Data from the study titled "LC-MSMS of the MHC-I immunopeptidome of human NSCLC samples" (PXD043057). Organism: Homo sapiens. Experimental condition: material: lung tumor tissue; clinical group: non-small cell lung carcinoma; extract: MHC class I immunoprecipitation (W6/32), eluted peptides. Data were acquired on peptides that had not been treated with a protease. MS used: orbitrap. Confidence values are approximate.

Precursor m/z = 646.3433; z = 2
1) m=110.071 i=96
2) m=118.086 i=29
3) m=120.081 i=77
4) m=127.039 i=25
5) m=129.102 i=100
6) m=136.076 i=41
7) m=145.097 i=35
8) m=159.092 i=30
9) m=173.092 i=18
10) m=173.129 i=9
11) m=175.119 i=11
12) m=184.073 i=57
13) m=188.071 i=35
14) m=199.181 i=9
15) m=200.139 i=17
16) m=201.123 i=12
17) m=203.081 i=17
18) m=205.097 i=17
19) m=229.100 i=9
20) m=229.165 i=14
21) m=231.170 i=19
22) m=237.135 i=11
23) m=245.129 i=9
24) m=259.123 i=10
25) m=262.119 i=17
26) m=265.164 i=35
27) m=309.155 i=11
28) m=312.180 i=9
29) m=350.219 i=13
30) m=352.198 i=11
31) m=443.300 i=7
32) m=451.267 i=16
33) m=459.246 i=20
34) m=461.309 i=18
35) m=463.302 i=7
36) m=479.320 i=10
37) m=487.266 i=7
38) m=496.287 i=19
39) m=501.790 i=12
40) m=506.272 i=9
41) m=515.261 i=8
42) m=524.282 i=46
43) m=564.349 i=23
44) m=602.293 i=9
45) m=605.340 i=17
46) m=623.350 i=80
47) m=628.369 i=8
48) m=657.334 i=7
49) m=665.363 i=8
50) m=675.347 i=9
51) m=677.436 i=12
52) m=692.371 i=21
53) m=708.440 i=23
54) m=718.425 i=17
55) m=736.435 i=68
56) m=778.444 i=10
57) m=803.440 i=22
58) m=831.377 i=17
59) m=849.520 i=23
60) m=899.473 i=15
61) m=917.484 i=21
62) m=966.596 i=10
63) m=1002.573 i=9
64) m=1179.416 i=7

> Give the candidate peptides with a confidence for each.
EERFLKNIGW
Probability: 0.99

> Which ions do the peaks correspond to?
m/z 205.097: y1
m/z 262.119: y2
m/z 675.347: b5
m/z 803.440: b6
m/z 917.484: b7
m/z 459.246: b7^2
m/z 657.334: b5-H2O
m/z 899.473: b7-H2O
m/z 120.081: F immonium
m/z 159.092: W immonium

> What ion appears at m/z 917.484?
m/z 917.484 is b7: the first 7 residues (EERFLKN), charge 1+.

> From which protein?
Immediate early response 3-interacting protein 1 (IER3IP1, Q9Y5U9), residues 24 to 33.

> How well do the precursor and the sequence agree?
Calculation gives m/z 646.3433, hence an error of 0.0 ppm.

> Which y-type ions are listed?
y1 and y2.